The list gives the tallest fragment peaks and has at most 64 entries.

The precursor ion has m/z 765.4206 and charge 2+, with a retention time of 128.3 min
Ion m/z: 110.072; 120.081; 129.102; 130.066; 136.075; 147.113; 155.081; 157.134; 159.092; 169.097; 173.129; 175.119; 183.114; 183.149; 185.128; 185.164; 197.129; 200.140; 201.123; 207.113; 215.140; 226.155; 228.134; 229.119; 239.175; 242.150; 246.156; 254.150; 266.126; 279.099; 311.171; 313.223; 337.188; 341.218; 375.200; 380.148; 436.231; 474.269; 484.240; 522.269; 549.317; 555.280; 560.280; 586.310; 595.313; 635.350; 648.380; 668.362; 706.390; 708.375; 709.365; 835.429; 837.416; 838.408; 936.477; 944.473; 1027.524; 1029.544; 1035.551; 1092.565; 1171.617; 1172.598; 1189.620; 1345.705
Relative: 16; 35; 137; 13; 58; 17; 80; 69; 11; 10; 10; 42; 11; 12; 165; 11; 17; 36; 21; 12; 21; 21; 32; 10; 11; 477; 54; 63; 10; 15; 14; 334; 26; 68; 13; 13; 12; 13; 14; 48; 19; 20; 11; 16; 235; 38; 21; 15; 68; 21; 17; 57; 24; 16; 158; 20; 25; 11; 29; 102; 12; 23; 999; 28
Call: IAGVPGVTEALFEAR (high, 99%)
PTMs: none
Elemental formula: C69H112N18O21
Precursor mass error: +1.1 ppm
Order not fixed by the main ion series: I1-A2
Marked peaks: 1189.620 [y11], 242.150 [b3], 313.223 [a4], 595.313 [y11^2+], 185.128 [b2], 936.477 [y8], 1092.565 [y10], 155.081 [int(PG)], 157.134 [a2], 706.390 [y6], 341.218 [b4], 254.150 [int(GVP)], 835.429 [y7], 246.156 [y2], 522.269 [y4], 175.119 [y1], 635.350 [y5], 120.081 [immonium F], 228.134 [int(AGV)], 1035.551 [y9], 1345.705 [y13], 1172.598 [y11-NH3], 201.123 [int(VT)], 555.280 [int(PGVTEA)], 197.129 [int(VP)], 586.310 [y11-H2O^2+], 311.171 [int(GVPG)], 484.240 [int(PGVTE)], 375.200 [y3], 1171.617 [y11-H2O], 183.114 [int(VT-H2O)], 173.129 [int(VT-CO)]

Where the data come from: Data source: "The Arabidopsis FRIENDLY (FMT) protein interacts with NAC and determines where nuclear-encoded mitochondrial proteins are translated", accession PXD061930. The sample material stems from Arabidopsis thaliana. The sample: material: seedlings; time: 8 days growth, 6 h biotin labelling; medium: liquid medium; extract: streptavidin-purified biotinylated proteins, on-bead trypsin digest. Protease used: trypsin. The instrument used was Q Exactive Plus.